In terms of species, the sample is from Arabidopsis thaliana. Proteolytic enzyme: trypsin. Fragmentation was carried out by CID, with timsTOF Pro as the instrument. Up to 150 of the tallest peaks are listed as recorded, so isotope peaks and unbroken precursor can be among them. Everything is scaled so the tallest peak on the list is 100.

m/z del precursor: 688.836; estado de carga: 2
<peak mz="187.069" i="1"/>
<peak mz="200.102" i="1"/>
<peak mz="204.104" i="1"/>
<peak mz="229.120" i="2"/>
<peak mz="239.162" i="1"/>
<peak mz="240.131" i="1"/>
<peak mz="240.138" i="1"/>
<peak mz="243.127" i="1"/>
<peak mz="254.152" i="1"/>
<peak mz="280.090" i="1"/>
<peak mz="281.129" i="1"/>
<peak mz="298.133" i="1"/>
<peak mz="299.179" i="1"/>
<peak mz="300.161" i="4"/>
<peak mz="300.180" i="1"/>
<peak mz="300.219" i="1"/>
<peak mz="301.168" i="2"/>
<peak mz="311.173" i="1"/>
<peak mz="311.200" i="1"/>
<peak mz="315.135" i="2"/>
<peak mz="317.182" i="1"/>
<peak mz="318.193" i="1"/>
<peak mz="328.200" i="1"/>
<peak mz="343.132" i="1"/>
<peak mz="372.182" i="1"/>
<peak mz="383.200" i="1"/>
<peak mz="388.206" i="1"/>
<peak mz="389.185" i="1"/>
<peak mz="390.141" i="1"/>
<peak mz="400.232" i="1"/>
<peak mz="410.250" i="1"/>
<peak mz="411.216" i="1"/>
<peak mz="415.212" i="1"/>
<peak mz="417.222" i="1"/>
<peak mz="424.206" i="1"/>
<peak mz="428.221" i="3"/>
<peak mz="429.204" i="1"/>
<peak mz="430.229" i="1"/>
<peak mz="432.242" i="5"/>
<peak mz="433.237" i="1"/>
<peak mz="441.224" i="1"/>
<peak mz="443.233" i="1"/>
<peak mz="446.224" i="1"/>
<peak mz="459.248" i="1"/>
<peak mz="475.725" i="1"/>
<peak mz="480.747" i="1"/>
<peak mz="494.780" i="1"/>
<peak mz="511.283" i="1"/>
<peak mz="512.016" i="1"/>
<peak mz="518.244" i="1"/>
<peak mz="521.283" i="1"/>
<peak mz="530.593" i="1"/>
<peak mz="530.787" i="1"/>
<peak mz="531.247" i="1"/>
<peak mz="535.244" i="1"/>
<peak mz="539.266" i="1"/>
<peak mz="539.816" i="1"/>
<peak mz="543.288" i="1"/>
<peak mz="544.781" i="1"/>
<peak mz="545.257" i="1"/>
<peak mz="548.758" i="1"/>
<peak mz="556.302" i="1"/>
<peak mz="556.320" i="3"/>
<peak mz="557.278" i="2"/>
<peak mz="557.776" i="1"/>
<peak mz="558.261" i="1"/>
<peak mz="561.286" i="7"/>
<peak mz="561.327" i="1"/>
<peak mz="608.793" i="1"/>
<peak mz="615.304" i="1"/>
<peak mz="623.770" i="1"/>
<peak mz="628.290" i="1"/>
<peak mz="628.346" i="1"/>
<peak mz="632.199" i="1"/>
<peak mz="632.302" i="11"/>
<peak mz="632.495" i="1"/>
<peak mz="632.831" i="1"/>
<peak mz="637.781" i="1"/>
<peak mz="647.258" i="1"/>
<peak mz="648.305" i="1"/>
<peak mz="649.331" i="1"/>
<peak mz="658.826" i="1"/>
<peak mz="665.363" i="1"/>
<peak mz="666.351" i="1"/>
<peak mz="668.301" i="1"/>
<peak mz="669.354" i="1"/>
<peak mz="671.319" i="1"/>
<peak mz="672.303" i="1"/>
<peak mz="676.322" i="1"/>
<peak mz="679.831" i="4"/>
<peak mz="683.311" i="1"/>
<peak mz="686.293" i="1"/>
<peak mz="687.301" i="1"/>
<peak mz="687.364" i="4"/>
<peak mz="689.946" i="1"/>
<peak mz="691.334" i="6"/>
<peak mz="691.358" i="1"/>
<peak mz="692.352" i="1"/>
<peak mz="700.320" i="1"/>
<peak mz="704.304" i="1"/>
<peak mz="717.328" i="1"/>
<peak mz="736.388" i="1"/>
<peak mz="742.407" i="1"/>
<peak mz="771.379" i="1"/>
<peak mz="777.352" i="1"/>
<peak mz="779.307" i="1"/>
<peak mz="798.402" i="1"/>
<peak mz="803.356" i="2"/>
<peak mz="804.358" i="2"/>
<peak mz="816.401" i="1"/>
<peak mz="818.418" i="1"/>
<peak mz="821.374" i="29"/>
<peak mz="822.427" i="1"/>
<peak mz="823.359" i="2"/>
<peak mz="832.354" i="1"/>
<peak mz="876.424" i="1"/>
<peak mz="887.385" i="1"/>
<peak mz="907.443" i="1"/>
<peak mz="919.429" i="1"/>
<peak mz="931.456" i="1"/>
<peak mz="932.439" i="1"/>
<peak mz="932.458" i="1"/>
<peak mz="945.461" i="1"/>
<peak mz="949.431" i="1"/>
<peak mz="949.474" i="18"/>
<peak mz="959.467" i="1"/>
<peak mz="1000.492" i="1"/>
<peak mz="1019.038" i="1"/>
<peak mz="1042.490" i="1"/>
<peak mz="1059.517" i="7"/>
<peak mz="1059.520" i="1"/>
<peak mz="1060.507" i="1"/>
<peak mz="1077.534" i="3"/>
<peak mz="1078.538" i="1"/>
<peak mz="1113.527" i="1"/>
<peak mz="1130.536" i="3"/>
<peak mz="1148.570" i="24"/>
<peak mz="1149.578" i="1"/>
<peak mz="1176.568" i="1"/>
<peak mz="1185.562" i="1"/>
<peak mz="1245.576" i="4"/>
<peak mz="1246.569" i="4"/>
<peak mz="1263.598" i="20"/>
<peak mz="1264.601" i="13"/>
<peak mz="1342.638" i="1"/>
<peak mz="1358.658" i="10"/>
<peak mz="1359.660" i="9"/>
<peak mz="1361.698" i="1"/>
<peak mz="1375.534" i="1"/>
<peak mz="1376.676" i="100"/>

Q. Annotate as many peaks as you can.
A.
m/z 229.120: b(2)
m/z 300.161: b(3)
m/z 315.135: int(DAQ)
m/z 328.200: int(AQK)
m/z 388.206: int(QKM)
m/z 390.141: int(MEE)
m/z 415.212: y(3)-17
m/z 428.221: b(4)
m/z 432.242: y(3)
m/z 443.233: int(DAQK)
m/z 459.248: int(AQKM)
m/z 539.266: y(8)^2
m/z 556.320: b(5)
m/z 561.286: y(4)
m/z 632.302: y(10)^2
m/z 669.354: b(6)-18
m/z 798.402: b(7)-18
m/z 803.356: y(6)-18
m/z 804.358: y(6)-18 iso1
m/z 816.401: b(7)
m/z 821.374: y(6)
m/z 931.456: y(7)-18
m/z 932.439: y(7)-17
m/z 932.458: y(7)-18 iso1
m/z 949.474: y(7)
m/z 1059.517: y(8)-18
m/z 1060.507: y(8)-17
m/z 1077.534: y(8)
m/z 1078.538: y(8) iso1
m/z 1113.527: b(9)-18
m/z 1148.570: y(9)
m/z 1149.578: y(9) iso1
m/z 1245.576: y(10)-18
m/z 1246.569: y(10)-18 iso1
m/z 1263.598: y(10)
m/z 1264.601: y(10) iso1
m/z 1376.676: prec

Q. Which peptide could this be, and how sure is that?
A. IDAQKMEEWAR (firm)